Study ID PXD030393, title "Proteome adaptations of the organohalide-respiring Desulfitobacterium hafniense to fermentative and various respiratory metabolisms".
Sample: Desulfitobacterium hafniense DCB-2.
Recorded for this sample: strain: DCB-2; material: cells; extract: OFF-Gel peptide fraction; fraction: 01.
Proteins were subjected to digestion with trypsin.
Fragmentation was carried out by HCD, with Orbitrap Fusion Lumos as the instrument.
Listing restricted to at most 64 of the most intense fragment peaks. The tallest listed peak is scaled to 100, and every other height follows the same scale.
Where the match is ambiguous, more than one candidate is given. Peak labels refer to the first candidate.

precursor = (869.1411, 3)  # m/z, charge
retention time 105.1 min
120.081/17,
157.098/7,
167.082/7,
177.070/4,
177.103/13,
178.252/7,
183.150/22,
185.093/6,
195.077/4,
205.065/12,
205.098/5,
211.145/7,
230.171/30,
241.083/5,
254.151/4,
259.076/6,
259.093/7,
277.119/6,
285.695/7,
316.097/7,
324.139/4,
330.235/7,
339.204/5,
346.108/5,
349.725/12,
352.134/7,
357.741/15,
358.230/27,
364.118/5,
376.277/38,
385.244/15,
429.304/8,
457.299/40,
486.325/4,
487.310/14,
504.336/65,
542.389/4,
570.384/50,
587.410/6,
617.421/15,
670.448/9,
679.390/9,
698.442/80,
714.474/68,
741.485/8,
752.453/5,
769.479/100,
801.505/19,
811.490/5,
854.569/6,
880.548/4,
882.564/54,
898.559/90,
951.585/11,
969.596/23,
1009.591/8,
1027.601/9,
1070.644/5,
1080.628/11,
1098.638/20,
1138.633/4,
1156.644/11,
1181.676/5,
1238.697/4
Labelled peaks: 376.277 (y1); 504.336 (y2); 617.421 (y3); 714.474 (y4); 357.741 (y4²⁺); 801.505 (y5); 898.559 (y6); 1027.601 (y7); 1156.644 (y8); 358.230 (b1); 457.299 (b2); 570.384 (b3); 698.442 (b4); 769.479 (b5); 882.564 (b6); 969.596 (b7); 1098.638 (b8); 486.325 (y2-H2O); 487.310 (y2-NH3); 880.548 (y6-H2O); 1009.591 (y7-H2O); 1138.633 (y8-H2O); 752.453 (b5-NH3); 951.585 (b7-H2O); 1080.628 (b8-H2O); 1181.676 (b9-CH4SO); 1238.697 (b10-CH4SO); 330.235 (a1); 429.304 (a2); 542.389 (a3); 670.448 (a4); 741.485 (a5); 854.569 (a6); 1070.644 (a8); 157.098 (internal PS-CO); 167.082 (internal PS-H2O); 177.070 (internal M(+15.99)G-CO); 177.103 (internal GF-CO); 183.150 (internal PI-CO); 185.093 (internal PS); 205.065 (internal M(+15.99)G); 205.098 (internal GF); 211.145 (internal PI); 241.083 (internal EE-H2O); 259.093 (internal EE); 277.119 (internal FE); 339.204 (internal PIQ); 346.108 (internal SEM(+15.99)-H2O); 352.134 (internal M(+15.99)GF); 364.118 (internal SEM(+15.99)); 120.081 (Imm-F); 230.171 (intact tag)
Ranked matches:
  (+229.16)-QVLQALSEM(+15.99)GFEEPSPIQK(+229.16) (99%)
Modified residues: a TMT 6/10/11-plex tag on the N-terminus, oxidation on M9 and a TMT 6/10/11-plex tag on K19; Elemental formula: C110[13C]8H191N25[15N]2O36S; Calculated monoisotopic mass: 2604.3875 Da; Precursor error: +5.4 ppm; Bond coverage: 16 of 18; Source protein: ATP-dependent RNA helicase CshA (Dhaf_3118, B8G080); Species: Desulfitobacterium hafniense; Precursor neutral mass: 2604.401 Da